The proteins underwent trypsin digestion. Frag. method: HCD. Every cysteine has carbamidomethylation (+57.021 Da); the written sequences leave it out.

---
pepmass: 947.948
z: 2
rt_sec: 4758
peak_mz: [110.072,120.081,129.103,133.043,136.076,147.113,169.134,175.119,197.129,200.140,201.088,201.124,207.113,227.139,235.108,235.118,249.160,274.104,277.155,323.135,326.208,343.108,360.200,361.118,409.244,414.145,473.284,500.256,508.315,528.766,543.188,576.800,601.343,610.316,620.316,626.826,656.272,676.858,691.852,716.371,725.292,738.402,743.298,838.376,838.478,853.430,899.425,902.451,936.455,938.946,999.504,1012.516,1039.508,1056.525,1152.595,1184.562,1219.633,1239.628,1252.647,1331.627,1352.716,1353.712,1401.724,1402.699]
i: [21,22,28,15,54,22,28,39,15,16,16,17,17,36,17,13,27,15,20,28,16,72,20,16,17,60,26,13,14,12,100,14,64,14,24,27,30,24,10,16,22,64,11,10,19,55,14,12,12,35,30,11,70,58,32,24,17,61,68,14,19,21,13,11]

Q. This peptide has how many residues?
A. A total of 17 residues.

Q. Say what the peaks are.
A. b5 543.19, b3 343.11, y9 1039.51, y6 601.34, y7 738.40, y11 1239.63, b4 414.15, y8 853.43, y1 175.12, precursor-H2O++ 938.95, y10 1152.60, b6 656.27, y4 473.28, y12++ 676.86, y11++ 620.32, b7-H2O 725.29, y12 isotope 1353.71, immonium H 110.07, y3 360.20, y12 1352.72, int(LS) 201.12, int(AE) 201.09, int(CAE) 361.12, immonium C(cam) 133.04, y10++ 576.80, b7 743.30, b8-H2O 838.38

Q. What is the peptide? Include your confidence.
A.
#1 [-17.0265]-QACAELSLWDHGALANR, 99%

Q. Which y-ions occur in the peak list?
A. y1, y3, y4, y6, y7, y8, y9, y10, y11 and y12.

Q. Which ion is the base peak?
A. m/z 543.188 represents b5, namely the first 5 residues (QACAE), charge 1+.